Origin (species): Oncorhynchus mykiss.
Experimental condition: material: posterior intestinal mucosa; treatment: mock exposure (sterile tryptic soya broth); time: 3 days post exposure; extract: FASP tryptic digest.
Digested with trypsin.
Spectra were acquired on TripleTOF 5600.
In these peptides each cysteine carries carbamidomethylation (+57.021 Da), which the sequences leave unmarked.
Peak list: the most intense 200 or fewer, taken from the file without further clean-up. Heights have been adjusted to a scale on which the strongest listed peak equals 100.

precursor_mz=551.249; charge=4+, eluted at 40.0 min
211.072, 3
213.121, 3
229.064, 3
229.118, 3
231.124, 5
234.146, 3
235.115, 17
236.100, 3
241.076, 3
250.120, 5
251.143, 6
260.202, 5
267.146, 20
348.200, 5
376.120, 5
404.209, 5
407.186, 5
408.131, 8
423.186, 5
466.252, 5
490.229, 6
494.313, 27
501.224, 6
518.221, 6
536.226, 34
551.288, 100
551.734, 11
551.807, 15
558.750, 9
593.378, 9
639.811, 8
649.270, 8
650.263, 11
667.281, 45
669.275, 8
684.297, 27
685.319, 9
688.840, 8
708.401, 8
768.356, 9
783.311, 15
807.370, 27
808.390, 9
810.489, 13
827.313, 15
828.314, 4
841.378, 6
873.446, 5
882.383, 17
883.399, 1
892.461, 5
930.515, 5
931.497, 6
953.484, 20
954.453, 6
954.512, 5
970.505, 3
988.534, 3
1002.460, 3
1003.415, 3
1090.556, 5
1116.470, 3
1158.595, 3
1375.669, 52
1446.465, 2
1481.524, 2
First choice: KYEDMCPSTHNMDVPHIK (99%)
Modifications: only the fixed ones | Monoisotopic mass: 2200.9704 Da | Explained intensity: 39% | Measured neutral mass: 2200.967 Da
Peak labels:
  1375.669 y12
  667.281 b5
  536.226 b4
  494.313 y4
  953.484 y8
  882.383 y15-H2O++
  827.313 b6
  593.378 y5
  768.356 y13++
  649.270 b5-H2O
  639.811 y11++
  708.401 y6
  518.221 b4-H2O
  376.120 internal-EDM
  1090.556 y9
  260.202 y2
  348.200 internal-PHI
  828.314 b6 iso1